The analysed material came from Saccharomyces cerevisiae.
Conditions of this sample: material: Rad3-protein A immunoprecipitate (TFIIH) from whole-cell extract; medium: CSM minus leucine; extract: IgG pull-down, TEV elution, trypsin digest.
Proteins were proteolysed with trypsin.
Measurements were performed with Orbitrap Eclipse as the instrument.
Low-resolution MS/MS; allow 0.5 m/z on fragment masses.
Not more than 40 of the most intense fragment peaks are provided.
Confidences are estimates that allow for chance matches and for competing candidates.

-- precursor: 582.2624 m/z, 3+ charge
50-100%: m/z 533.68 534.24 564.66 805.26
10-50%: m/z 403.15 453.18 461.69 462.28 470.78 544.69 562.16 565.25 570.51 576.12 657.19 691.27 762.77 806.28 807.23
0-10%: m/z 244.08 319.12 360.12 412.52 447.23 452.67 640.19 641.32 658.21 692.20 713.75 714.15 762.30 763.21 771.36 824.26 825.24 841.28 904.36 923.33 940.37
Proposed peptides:
1. QNREEPSVNEDGAN(+0.98)GK (95%)
Modified residues: deamidation on N14 | Mass error: -0.4 ppm | Bond coverage: 8 of 15 | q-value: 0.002 | Protein: General transcription and DNA repair factor IIH subunit TFB2 (TFB2, Q02939) | Location: 298-313 | Organism: Saccharomyces cerevisiae
Fragment annotation: y8 805.26; b8²⁺ 470.78; y8 13C 806.28; y6 562.16; y11²⁺ 544.69; prec-H2O³⁺ 576.12; b8-H2O²⁺ 461.69; b5 657.19; y7 691.27; y9²⁺ 453.18; y8²⁺ 403.15; y5 447.23; b7 841.28; b14-H2O²⁺ 762.30; b7-NH3 824.26; b5-NH3 640.19; b8 940.37; b13²⁺ 713.75; b14²⁺ 771.36; b8-NH3 923.33; y9 904.36; y7 13C 692.20; b5 13C 658.21; y3 319.12